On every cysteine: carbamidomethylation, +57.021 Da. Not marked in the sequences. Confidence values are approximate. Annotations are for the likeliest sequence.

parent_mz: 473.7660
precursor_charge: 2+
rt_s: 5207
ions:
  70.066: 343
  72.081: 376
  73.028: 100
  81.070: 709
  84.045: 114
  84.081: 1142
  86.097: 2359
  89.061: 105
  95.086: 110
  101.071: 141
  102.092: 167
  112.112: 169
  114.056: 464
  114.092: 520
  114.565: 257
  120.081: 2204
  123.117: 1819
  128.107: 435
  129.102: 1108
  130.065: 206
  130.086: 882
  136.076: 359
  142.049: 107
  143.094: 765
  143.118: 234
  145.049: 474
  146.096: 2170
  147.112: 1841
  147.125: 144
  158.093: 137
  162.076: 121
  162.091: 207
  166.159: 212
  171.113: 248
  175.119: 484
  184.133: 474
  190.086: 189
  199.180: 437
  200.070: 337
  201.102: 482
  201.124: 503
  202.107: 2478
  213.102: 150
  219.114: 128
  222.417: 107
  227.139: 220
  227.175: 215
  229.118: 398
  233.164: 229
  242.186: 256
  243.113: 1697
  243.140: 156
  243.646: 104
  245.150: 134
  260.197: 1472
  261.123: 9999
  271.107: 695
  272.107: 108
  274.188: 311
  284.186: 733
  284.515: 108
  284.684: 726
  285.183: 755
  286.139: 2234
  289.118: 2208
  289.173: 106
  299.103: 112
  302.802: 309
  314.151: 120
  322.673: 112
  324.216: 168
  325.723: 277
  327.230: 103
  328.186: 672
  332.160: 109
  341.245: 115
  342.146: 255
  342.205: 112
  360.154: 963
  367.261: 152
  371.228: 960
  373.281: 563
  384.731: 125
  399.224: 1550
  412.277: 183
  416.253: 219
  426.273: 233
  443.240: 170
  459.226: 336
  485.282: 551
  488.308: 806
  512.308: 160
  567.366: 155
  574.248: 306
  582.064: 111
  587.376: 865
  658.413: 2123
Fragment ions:
147.112: y_1
260.197: y_2
373.281: y_3
488.308: y_4
587.376: y_5
658.413: y_6
142.049: b_1
289.118: b_2
360.154: b_3
459.226: b_4
574.248: b_5
129.102: y_1-H2O
130.086: y_1-NH3
242.186: y_2-H2O
285.183: y_5-H2O++
271.107: b_2-H2O
342.146: b_3-H2O
114.056: a_1
261.123: a_2
332.160: a_3
143.118: int(AV-CO)
171.113: int(AV)
199.180: int(II-CO)
201.124: int(DI-CO)
219.114: int(FA)
227.175: int(II)
229.118: int(DI)
286.139: int(AVD)
328.186: int(VDI)
342.205: int(DII)
399.224: int(AVDI)
72.081: imm. V
84.081: imm. K-NH3
86.097: imm. L/I
120.081: imm. F
Peptide: [Delta:H(2)C(2)]-DFAVDIIK
Confidence in the match: leaning
Other possibilities: none found

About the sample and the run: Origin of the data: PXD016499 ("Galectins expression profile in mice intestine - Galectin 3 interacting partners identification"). Sample origin: Mus musculus. Sample details: strain: C57BL/6; material: jejunum enterocytes. The digesting enzyme was trypsin. Fragmented using HCD.